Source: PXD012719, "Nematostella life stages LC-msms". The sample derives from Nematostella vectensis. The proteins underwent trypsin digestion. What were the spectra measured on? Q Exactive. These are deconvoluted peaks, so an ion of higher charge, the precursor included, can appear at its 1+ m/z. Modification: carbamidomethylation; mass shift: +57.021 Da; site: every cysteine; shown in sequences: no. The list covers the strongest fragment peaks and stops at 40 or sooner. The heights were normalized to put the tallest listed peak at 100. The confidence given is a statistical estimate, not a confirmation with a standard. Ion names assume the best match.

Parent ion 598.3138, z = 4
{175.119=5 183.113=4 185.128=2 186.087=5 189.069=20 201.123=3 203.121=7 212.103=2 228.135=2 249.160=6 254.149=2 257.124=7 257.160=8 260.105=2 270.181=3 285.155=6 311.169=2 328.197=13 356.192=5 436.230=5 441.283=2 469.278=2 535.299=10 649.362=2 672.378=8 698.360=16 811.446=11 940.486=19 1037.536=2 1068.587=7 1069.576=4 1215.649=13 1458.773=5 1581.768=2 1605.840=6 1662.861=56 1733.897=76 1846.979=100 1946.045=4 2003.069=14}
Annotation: [(175.119, "y1 +R"), (436.230, "y3 +NF"), (535.299, "y4 +V"), (698.360, "y5 +Y"), (811.446, "y6 +L"), (940.486, "y7 +E"), (1068.587, "y8 +K"), (1215.649, "y9 +F"), (672.378, "y10++ +K"), (1458.773, "y11 +D"), (1605.840, "y12 +F"), (1662.861, "y13 +G"), (1733.897, "y14 +A"), (1846.979, "y15 +L"), (1946.045, "y16 +V"), (649.362, "y16+++"), (2003.069, "y17 +G"), (189.069, "b2 +GM"), (260.105, "b3 +A"), (185.128, "int. LA"), (186.087, "int. GAG"), (228.135, "int. AGV"), (257.124, "int. AGAG"), (270.181, "int. GVL"), (285.155, "int. GAGV")]
Shortlist:
1) GMAGAGVLAGFDKFKELYVNFR - secure, 99%
Mods: none | Elemental formula: C111H168N28O29S | Error: +0.3 ppm | Matched intensity: 86% | Bonds covered: 18 of 21 | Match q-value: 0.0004 | Protein's organism: Nematostella vectensis | Measured neutral mass: 2389.226 Da